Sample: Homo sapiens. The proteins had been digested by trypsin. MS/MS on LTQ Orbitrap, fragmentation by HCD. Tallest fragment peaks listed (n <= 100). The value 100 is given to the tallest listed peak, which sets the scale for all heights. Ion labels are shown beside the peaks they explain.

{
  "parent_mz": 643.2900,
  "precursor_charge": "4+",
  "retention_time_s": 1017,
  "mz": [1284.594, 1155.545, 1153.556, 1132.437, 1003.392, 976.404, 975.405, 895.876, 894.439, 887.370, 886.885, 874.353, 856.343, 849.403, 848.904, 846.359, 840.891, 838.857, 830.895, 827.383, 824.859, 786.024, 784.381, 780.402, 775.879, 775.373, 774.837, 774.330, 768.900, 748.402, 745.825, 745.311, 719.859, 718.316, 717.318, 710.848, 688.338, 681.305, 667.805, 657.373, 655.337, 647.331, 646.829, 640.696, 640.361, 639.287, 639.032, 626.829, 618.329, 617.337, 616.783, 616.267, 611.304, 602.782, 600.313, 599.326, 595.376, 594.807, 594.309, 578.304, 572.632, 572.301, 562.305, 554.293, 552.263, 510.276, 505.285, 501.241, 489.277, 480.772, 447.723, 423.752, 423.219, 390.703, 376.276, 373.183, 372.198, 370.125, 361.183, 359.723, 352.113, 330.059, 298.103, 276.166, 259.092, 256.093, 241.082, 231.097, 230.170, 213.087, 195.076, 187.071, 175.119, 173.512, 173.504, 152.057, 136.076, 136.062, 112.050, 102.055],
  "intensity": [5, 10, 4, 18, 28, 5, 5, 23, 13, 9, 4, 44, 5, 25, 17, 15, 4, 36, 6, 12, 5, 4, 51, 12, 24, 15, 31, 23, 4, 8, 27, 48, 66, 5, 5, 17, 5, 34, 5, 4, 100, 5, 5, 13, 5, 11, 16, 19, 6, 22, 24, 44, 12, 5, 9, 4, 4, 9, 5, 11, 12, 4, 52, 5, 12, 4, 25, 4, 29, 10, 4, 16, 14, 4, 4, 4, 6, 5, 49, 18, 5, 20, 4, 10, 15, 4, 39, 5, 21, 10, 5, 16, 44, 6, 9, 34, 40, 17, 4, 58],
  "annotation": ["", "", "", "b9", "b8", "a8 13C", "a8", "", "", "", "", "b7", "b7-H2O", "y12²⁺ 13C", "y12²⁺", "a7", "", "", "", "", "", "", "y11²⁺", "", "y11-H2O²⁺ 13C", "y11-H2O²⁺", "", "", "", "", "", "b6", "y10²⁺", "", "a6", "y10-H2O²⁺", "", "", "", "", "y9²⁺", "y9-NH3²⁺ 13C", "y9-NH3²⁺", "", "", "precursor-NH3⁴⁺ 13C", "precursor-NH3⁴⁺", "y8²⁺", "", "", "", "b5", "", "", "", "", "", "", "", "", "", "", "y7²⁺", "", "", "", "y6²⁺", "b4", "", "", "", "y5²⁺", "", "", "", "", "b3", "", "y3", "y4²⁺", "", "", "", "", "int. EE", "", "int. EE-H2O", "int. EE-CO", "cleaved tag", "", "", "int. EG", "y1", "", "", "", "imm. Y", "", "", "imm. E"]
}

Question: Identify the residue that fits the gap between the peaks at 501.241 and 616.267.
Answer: The difference is 115.026, which corresponds to aspartate (D), residue mass 115.027.

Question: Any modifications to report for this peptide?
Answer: Yes. To be listed: a TMT 6/10/11-plex tag on K16.

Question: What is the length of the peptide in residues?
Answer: 19 residues in total.

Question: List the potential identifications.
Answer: SQREDEEEEEGENYQK(tmt)GER (99%)